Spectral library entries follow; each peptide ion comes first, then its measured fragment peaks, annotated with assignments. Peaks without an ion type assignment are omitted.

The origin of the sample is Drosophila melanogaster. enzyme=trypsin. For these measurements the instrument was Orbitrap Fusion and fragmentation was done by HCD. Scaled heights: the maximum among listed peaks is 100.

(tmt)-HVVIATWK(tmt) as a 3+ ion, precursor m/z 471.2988
145.097	2	int. AT-CO
157.134	2	int. IA-CO
159.092	17	imm. W
173.092	2	int. AT
184.118	3	b1++
185.129	2	int. IA
185.165	2	int. VI-CO
213.160	1	int. VI
230.170	31	cleaved tag
233.652	10	b2++
260.139	6	int. TW-CO
270.124	2	int. TW-H2O
273.168	13	y2-NH3++
281.681	1	y2++
283.186	15	b3++
288.134	2	int. TW
339.234	9	a1
339.728	4	b4++
358.718	3	y4-H2O++
359.249	2	y1-NH3
367.229	83	b1
376.275	72	y1
438.302	10	a2
465.295	2	precursor-H2O+++
466.297	100	b2
537.371	7	a3
545.329	2	y2-NH3
562.355	51	y2
565.366	86	b3
645.392	3	y3-H2O
650.455	3	a4
663.403	32	y3
678.450	15	b4
716.429	9	y4-H2O
734.440	22	y4
749.487	7	b5
829.514	3	y5-H2O
832.525	3	b6-H2O
847.525	5	y5
Confidence: 0.99

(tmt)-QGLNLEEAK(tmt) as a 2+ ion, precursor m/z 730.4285
200.140	2	int. LN-CO
228.135	3	int. LN
230.170	100	cleaved tag
285.156	4	int. GLN
330.234	28	a1
358.229	46	b1
376.276	36	y1
387.256	3	a2
398.240	2	int. GLNL
415.251	35	b2
447.313	43	y2
500.340	21	a3
528.335	28	b3
558.346	5	y3-H2O
576.356	32	y3
614.383	6	a4
625.352	2	b4-NH3
642.379	49	b4
687.389	5	y4-H2O
705.400	29	y4
721.426	7	precursor-H2O++
721.919	25	precursor-NH3++
727.468	11	a5
755.463	21	b5
818.484	19	y5
856.511	7	a6
867.479	3	b6-NH3
884.506	30	b6
915.500	5	y6-NH3
932.527	23	y6
985.554	7	a7
996.522	3	b7-NH3
1013.549	28	b7
1045.611	7	y7
1056.590	2	a8
1084.582	12	b8
1102.637	27	y8
Confidence: 0.99

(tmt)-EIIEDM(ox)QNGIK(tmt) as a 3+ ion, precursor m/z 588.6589
227.066	4	int. ED-H2O
230.170	51	cleaved tag
245.077	4	int. ED
263.070	4	int. DM(ox)
331.218	5	a1
359.213	26	b1
376.276	100	y1
444.302	10	a2
472.297	49	b2
489.360	20	y2
546.382	46	y3
557.387	6	a3
585.381	63	b3
643.402	4	y4-NH3
660.425	21	y4
686.429	6	a4
714.423	25	b4
771.456	8	y5-NH3
811.440	7	b5-H2O
829.451	56	b5
912.488	5	b6-CH4SO
976.487	5	b6
Confidence: 0.99